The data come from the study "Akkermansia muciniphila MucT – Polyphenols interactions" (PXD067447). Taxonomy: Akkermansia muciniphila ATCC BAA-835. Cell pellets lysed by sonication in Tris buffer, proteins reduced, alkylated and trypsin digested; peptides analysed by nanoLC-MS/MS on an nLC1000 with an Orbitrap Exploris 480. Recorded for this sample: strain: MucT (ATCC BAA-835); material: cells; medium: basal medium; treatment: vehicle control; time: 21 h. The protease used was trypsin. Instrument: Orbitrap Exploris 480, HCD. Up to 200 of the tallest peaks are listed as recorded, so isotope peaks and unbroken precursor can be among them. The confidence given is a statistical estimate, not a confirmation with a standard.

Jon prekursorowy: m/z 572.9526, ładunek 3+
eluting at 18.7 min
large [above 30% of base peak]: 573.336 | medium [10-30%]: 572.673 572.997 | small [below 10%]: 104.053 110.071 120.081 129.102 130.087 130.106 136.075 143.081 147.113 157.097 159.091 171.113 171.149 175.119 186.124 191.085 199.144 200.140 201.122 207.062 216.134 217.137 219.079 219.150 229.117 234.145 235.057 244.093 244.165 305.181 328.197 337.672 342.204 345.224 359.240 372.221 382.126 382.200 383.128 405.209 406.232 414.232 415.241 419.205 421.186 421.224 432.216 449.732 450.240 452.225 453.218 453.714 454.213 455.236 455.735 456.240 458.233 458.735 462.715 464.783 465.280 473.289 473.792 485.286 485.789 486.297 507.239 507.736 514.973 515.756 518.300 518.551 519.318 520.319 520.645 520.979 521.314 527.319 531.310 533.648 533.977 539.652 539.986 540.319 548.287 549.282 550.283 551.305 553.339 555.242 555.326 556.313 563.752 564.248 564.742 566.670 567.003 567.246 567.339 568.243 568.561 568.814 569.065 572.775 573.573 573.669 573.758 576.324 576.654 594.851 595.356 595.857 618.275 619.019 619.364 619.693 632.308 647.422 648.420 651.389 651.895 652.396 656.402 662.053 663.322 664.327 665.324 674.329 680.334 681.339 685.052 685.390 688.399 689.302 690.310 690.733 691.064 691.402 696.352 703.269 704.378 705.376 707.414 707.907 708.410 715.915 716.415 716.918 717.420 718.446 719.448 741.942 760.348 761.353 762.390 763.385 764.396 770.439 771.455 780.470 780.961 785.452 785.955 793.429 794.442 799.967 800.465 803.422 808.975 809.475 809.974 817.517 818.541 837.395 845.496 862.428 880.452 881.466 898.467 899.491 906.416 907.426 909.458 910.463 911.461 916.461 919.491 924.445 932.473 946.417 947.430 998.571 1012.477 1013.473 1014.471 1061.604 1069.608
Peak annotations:
- y1+ +R, 175.119
- y3+ +YN, 452.225
- y4+ +D, 567.246
- y5+ +I, 680.334
- y6+ +L, 793.429
- y7+ +S, 880.452
- b6+, 674.329
- b6++, 337.672
- b7+ +Y, 837.395
- b7++, 419.205
- b8+ +S, 924.445
- b8++, 462.715
- y5-NH3+, 663.322
- y7-H2O+, 862.428
- y7-NH3++, 432.216
- b8-H2O+, 906.416
- b8-H2O++, 453.714
- imm H, 110.071
- imm Y, 136.075
- b8-H2O++ iso1, 454.213
- y5+ iso1, 681.339
- b8-H2O+ iso1, 907.426
Top candidate: ITHHANYSLIDYNR
Estimated probability: 0.99
Runners-up: none in contention
PTMs: none
Cleavages seen: 7 of 13
Organism: Akkermansia muciniphila
Observed mass: 1715.836 Da
Residues whose order the peaks leave open: I1-N6, Y12-N13
Likely interfering peptide: VGKELKDQVAKLTASK [z=3] - y1+ 147.113, b2+ 157.097, y2+ 234.145, y3+ 305.181, y4+ 406.232, b4+ 414.232, b5+ 527.319, y7+ 718.446, b7+ 770.439, y8+ 817.517